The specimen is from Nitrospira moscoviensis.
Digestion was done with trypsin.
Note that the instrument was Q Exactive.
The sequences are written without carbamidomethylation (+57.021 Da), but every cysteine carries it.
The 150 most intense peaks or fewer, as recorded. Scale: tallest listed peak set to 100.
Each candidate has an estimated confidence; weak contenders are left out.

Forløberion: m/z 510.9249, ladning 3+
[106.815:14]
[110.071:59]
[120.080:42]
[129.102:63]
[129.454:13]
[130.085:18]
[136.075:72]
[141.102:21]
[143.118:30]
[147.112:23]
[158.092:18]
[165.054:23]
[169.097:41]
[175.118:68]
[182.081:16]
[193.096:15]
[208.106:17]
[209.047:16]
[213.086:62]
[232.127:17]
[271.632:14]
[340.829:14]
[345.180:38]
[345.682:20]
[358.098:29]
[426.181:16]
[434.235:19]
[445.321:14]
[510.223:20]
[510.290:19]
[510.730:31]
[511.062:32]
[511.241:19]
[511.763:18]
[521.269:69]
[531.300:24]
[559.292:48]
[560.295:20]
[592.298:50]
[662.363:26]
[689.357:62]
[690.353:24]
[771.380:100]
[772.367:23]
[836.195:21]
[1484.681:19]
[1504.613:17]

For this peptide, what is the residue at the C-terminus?
R, arginine.

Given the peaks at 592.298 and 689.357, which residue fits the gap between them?
The gap amounts to 97.059; the matching residue is proline (P) at residue mass 97.053.

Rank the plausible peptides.
RGPTFPDAPASSTAR [99%]

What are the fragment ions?
mz,ion
175.118,y1
434.235,y4
521.269,y5
592.298,y6
689.357,y7
345.180,y7++
559.292,b5
771.380,b7
158.092,y1-NH3
531.300,a5
141.102,int AP-CO
169.097,int AP
213.086,int PD
120.080,imm F
345.682,y7++ 13C
560.295,b5 13C